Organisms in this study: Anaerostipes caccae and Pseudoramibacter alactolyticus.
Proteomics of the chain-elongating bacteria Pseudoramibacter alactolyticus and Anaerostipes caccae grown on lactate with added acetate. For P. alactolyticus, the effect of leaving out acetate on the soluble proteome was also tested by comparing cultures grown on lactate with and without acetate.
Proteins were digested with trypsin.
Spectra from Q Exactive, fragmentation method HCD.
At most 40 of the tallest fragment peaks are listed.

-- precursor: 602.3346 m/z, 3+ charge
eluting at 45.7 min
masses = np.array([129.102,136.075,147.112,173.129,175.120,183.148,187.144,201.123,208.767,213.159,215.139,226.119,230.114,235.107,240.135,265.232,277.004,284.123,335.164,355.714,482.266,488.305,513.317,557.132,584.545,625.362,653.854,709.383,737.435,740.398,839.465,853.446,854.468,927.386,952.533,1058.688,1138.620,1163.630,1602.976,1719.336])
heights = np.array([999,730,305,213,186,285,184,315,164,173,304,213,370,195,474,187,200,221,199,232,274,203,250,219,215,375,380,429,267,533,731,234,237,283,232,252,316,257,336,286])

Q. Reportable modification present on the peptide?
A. No, none to report.

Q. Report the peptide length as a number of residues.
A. The peptide has 16 residues.

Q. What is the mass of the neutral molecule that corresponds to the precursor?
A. Multiplying (m/z − 1.00728) by 3 gives a neutral mass of 1803.982 Da.

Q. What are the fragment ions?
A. 147.112 y1, 488.305 y4, 625.362 y5, 740.398 y6, 839.465 y7, 952.533 y8, 1138.620 y10, 653.854 y12²⁺, 853.446 b8, 129.102 y1-H2O, 709.383 y13-NH3²⁺, 240.135 b2-H2O, 482.266 b4-NH3, 284.123 internal PAD

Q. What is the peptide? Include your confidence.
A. EKLQPADAIVDHLLDK
Match confidence: 99%

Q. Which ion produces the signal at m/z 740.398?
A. Ion: y6. m/z: 740.398. Corresponds to the last 6 residues (DHLLDK), charge 1+.

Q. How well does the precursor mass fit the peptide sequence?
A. Error +4.9 ppm vs. calculated m/z 602.3316.

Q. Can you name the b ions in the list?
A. b8.

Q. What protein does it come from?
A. phosphoenolpyruvate--glycerone phosphotransferase (dhaK, E6MJW8, Pseudoramibacter alactolyticus), residues 224 to 239.